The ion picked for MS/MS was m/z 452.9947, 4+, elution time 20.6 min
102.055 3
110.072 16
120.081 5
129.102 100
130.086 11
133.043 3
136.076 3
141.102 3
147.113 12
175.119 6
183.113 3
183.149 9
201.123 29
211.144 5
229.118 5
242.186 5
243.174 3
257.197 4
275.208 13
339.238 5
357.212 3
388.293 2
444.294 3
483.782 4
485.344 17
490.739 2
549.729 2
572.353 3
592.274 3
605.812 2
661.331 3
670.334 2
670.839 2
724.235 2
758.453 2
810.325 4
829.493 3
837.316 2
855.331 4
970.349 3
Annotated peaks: 102.055 imm E; 110.072 imm H; 129.102 y1-H2O; 130.086 y1-NH3; 133.043 imm C(cam); 147.113 y1; 242.186 b2; 243.174 y4^2; 257.197 y2-H2O; 275.208 y2; 339.238 int PIK; 357.212 b3; 388.293 y3; 483.782 y8^2; 485.344 y4; 490.739 b8^2; 605.812 y10^2; 661.331 y11-H2O^2; 670.334 y11^2; 670.839 y11^2 isotope; 758.453 y6; 829.493 y7
Matches:
* LKDLEEDHAC(cam)IPIKK, very strong, 99%
Modified residues: carbamidomethylation on C10
Elemental formula: C79H133N21O25S
Matched intensity: 69%
Backbone bonds with an ion: 11 of 14
Protein: Elongation factor 2 (EEF2, P13639)
Species: Homo sapiens
Precursor neutral mass: 1807.950 Da
Residues the ladder does not order: L1-K2, E6-D7, C10-I11

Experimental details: The sample was taken from Homo sapiens. Recorded for this sample: material: primary fibroblasts; treatment: interleukin 1-beta; extract: cytoplasmic fraction; method: Q Exactive, data-dependent, label-free. Fragmentation type: HCD.